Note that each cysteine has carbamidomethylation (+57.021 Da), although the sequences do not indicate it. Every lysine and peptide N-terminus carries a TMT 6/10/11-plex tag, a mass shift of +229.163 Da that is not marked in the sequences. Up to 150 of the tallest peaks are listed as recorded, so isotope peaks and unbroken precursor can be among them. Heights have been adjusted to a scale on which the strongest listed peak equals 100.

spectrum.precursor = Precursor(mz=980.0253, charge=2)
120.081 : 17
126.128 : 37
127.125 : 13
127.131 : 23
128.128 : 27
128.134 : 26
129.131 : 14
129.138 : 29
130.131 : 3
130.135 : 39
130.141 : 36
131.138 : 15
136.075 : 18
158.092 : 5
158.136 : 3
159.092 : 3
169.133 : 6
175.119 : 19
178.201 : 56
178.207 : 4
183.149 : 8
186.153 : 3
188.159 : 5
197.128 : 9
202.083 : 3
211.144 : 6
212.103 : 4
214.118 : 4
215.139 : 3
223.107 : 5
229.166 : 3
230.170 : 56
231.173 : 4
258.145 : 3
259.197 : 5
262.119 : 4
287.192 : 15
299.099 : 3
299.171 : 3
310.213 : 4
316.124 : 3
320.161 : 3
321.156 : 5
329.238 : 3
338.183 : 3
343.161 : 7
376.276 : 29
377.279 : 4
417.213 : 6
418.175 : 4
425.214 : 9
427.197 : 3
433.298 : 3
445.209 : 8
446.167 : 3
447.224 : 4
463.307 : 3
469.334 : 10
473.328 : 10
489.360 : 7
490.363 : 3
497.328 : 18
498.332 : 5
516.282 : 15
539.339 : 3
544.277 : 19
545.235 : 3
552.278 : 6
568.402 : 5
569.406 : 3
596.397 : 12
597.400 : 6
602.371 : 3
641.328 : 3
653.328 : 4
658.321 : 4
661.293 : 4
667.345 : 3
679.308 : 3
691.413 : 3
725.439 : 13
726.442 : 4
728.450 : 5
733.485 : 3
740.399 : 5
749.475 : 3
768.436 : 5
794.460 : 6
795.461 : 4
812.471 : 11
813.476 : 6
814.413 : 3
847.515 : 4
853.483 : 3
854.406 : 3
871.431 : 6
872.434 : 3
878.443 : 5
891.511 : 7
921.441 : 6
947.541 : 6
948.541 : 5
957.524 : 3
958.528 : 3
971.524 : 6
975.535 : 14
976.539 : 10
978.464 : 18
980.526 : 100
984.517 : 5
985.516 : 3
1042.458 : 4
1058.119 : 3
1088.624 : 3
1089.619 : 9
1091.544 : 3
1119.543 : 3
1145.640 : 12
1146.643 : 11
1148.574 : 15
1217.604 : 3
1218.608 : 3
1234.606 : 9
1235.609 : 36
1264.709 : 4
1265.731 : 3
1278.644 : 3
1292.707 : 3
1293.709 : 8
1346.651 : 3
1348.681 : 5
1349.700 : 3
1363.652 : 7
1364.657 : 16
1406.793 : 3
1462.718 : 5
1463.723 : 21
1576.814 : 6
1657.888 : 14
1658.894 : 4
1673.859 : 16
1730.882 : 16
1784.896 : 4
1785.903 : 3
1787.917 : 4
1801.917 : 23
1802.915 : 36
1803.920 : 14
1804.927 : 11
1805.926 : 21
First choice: GPIVESYIGFIESYR
Conf.: confident
Mods: only the fixed ones; Elemental formula: C89[13C]4H140N19[15N]O26; Calculated monoisotopic mass: 1958.0352 Da; Backbone bonds with an ion: 12 of 14; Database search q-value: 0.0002
Fragment annotation:
ion	m/z
imm(F)	120.08
tag reporter	126.13
tag reporter	127.13
tag reporter	127.13
tag reporter	128.13
tag reporter	128.13
tag reporter	129.13
tag reporter	129.14
tag reporter	130.13
tag reporter	130.14
tag reporter	130.14
tag reporter	131.14
imm(Y)	136.08
y1-NH3	158.09
y1	175.12
intact tag	230.17
intact tag 13C	231.17
a1	259.20
b1	287.19
PIV internal	310.21
y2-NH3	321.16
y2	338.18
y3	425.21
GFIE internal	447.22
a3	469.33
b3	497.33
b3 13C	498.33
a4	568.40
a4 13C	569.41
b4	596.40
b4 13C	597.40
y5	667.35
b5	725.44
b5 13C	726.44
b6-H2O	794.46
b6-H2O 13C	795.46
b6	812.47
b6 13C	813.48
y6	814.41
y7-NH3	854.41
y7	871.43
y7 13C	872.43
a7	947.54
a7 13C	948.54
b7-H2O	957.52
b7-H2O 13C	958.53
b7	975.54
b7 13C	976.54
y8	984.52
y8 13C	985.52
b8	1088.62
b9	1145.64
b9 13C	1146.64
y10	1234.61
a10	1264.71
b10	1292.71
y11	1363.65
y12	1462.72

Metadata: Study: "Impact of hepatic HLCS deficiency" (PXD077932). Organism of origin: Mus musculus. Recorded for this sample: run type: fraction series; material: liver; genotype: Hlcs floxed; time: 24 h fasted; tmt mix: eGFP-injected control and iCre-injected Hlcs liver knockout; fraction: 11. enzyme=trypsin. The spectra come from Orbitrap Fusion Lumos, and fragmentation was by HCD.